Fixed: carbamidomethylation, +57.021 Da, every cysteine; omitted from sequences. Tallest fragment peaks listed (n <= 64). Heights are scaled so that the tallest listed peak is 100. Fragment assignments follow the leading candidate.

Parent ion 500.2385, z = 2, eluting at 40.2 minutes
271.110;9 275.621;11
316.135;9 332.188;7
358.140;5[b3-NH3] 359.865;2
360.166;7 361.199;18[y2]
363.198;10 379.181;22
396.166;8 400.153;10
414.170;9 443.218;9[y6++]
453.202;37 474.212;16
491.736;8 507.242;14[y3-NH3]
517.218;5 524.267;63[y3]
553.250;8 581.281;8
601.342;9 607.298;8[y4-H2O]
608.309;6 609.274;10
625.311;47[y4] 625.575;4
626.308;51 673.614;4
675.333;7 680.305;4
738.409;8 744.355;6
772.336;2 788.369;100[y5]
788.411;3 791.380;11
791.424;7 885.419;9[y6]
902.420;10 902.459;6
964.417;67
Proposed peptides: {"NPYTYWR": "99%"}
PTMs: none; Formula: C48H62N12O12; Monoisotopic mass: 998.4610 Da; Error: +1.4 ppm; Explained intensity: 40%; Cleavages seen: 5 of 6; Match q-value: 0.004

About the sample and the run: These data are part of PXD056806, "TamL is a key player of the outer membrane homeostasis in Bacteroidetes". The sample was obtained from Flavobacterium johnsoniae. Experimental condition: medium: CYE medium. The proteins were cleaved with trypsin. What were the spectra measured on? timsTOF Pro.